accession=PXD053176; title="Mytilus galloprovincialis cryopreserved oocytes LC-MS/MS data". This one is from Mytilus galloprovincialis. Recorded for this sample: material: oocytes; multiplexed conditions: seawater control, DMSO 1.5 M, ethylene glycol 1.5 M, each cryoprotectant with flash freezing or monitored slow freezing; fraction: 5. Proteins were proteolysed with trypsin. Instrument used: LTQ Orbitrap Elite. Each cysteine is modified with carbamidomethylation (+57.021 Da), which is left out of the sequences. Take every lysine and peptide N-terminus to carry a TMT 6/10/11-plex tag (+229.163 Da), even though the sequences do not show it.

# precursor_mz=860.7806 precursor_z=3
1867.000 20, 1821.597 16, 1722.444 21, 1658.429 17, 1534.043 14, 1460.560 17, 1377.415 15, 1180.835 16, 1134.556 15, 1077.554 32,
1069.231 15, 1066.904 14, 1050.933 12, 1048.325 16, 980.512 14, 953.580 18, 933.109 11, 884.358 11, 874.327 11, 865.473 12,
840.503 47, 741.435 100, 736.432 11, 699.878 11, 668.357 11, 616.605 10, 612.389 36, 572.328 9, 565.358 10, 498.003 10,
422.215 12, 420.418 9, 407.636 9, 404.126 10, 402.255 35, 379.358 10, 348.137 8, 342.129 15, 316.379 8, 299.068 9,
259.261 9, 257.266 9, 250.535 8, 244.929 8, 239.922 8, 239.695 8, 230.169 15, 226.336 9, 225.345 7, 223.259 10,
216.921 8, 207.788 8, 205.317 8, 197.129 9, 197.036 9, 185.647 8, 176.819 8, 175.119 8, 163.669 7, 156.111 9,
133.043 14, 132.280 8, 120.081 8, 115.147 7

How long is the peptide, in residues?
It contains 20 residues.

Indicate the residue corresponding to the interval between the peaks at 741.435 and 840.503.
The step is 99.068; valine (V) has residue mass 99.068 and matches it.

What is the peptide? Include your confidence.
1) ATPIEVLCENFPDELATYLR (confidence 99%)

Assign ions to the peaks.
y(1) (175.119); y(6) (736.432); y(7) (865.473); y(8) (980.512); y(9) (1077.554); b(2) (402.255); b(4) (612.389); b(5) (741.435); b(6) (840.503); b(7) (953.580); internal PDE (342.129); internal CEN (404.126); immonium F (120.081); immonium C(cam) (133.043); intact tag (230.169)

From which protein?
non-specific serine/threonine protein kinase (MGAL_10B022875, A0A8B6FEU8), residues 226 to 245.